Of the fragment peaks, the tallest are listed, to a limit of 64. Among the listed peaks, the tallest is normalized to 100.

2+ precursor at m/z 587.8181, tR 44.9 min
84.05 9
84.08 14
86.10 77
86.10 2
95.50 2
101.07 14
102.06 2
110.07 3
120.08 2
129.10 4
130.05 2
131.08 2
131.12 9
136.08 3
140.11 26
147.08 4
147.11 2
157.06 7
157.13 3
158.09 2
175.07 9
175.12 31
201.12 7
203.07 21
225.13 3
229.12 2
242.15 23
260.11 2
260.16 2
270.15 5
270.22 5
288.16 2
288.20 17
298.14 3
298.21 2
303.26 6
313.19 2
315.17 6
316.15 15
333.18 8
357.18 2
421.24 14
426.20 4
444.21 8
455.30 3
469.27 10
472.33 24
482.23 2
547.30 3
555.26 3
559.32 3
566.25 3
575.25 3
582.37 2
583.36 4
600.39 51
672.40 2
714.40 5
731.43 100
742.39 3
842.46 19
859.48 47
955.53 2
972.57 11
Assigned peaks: 175.12 = y1 | 288.20 = y2 | 472.33 = y3 | 600.39 = y4 | 731.43 = y5 | 859.48 = y6 | 972.57 = y7 | 203.07 = b2 | 316.15 = b3 | 444.21 = b4 | 575.25 = b5 | 158.09 = y1-NH3 | 455.30 = y3-NH3 | 583.36 = y4-NH3 | 714.40 = y5-NH3 | 842.46 = y6-NH3 | 298.14 = b3-H2O | 426.20 = b4-H2O | 175.07 = a2 | 288.16 = a3 | 201.12 = int DL-CO | 229.12 = int DL | 242.15 = int LQ | 260.11 = int QM | 270.22 = int K(+56.03)I-CO | 298.21 = int K(+56.03)I | 313.19 = int QK(+56.03) | 357.18 = int DLQ | 84.05 = Imm-Q-NH3 | 86.10 = Imm-L/I | 101.07 = Imm-Q
Best candidate: SDLQMQK(+56.03)IR (fairly confident)
Mods: propionylation on K7
Calculated monoisotopic mass: 1173.6176 Da
Precursor error: +3.4 ppm
Share of listed intensity explained: 76%
Backbone bonds with an ion: 7 of 8
Protein match: Probable rRNA-processing protein EBP2 (EBNA1BP2, Q99848)
Residues: 143-151
Protein's organism: Homo sapiens

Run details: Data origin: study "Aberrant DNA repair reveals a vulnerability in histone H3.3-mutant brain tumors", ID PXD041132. The sample analysed here came from Homo sapiens. The sample: strain: U2OS; material: cells (histone gel bands from total extract). Protein cleavage by trypsin. These are HCD spectra acquired on Q Exactive HF.